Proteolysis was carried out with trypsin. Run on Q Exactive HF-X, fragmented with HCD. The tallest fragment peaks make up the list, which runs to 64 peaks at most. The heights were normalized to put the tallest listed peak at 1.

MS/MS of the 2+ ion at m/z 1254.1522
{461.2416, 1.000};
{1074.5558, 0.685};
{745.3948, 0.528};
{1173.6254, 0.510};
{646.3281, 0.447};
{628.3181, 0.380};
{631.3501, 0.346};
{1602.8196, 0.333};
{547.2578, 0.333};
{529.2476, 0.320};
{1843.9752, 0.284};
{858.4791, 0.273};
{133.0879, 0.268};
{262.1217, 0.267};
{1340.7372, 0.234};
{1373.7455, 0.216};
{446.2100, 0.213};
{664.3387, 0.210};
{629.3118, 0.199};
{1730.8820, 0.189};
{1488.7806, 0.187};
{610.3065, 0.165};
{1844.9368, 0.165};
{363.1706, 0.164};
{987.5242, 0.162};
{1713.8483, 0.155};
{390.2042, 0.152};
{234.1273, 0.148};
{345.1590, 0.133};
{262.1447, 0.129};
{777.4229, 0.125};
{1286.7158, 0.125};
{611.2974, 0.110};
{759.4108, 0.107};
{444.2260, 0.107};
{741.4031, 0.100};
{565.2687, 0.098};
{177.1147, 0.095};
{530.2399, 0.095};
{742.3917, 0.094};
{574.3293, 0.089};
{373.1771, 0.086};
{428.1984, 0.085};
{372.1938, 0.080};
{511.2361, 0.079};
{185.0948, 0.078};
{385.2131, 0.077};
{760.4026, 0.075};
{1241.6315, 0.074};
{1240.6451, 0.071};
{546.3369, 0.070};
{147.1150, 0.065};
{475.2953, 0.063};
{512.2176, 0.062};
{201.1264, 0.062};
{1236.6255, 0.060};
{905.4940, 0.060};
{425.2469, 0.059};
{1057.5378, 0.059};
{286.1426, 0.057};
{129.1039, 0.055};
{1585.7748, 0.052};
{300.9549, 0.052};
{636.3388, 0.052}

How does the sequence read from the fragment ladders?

The neutral mass is 2506.290 Da for the 2+ precursor at m/z 1254.1522.

The y series is read from the C-terminus and starts from water plus a proton (19.018):
y1 147.1150: +128.0972 = K
y2 262.1447: +115.0297 = D
y3 390.2042: +128.0595 = Q
y4 461.2416: +71.0374 = A
y5 574.3293: +113.0877 = L/I
y6 631.3501: +57.0208 = G
y7 745.3948: +114.0447 = N
y8 858.4791: +113.0843 = L/I
y9 987.5242: +129.0451 = E
y10 1074.5558: +87.0316 = S
y11 1173.6254: +99.0696 = V
y12 1286.7158: +113.0904 = L/I
y13 1373.7455: +87.0297 = S
y14 1488.7806: +115.0351 = D
y15 1602.8196: +114.0390 = N
y16 1730.8820: +128.0624 = Q
y17 1843.9752: +113.0932 = L/I
Mass difference, last y ion to MH+: 663.32 = unidentified residues

b series, reading in from the N-terminus, initial value a proton (1.007):
b2 262.1217: +261.1144 = possibly F + N (order not shown)
b3 363.1706: +101.0489 = T
b5 565.2687: +202.0981 = tentatively T + T
b6 664.3387: +99.0700 = V
b7 777.4229: +113.0842 = L/I
b8 905.4940: +128.0711 = Q

That gives [261.1144 Da]T[202.0981 Da]VLQNDSLVSELNGLAQDK; these steps do not settle the rest. Mass does not tell L from I, so L stands for either.

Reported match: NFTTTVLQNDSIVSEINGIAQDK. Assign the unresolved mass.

NF accounts for the 261.1144 gap (calc. 261.111).
TT accounts for the 202.0981 gap (calc. 202.095).
Calculated mass 2506.255 Da; observed 2506.290 Da.

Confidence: confident
Fragment annotation: 129.1039 (y1-18), 147.1150 (y1), 201.1264 (int. TV), 234.1273 (a2), 262.1217 (b2), 262.1447 (y2), 345.1590 (b3-18), 363.1706 (b3), 372.1938 (y3-18), 373.1771 (y3-17), 390.2042 (y3), 446.2100 (b4-18), 461.2416 (y4), 547.2578 (b5-18), 565.2687 (b5), 574.3293 (y5), 631.3501 (y6), 646.3281 (b6-18), 664.3387 (b6), 745.3948 (y7), 759.4108 (b7-18), 760.4026 (b7-17), 777.4229 (b7), 858.4791 (y8), 905.4940 (b8), 987.5242 (y9), 1057.5378 (y10-17), 1074.5558 (y10), 1173.6254 (y11), 1286.7158 (y12), 1373.7455 (y13), 1488.7806 (y14), 1602.8196 (y15), 1713.8483 (y16-17), 1730.8820 (y16), 1843.9752 (y17)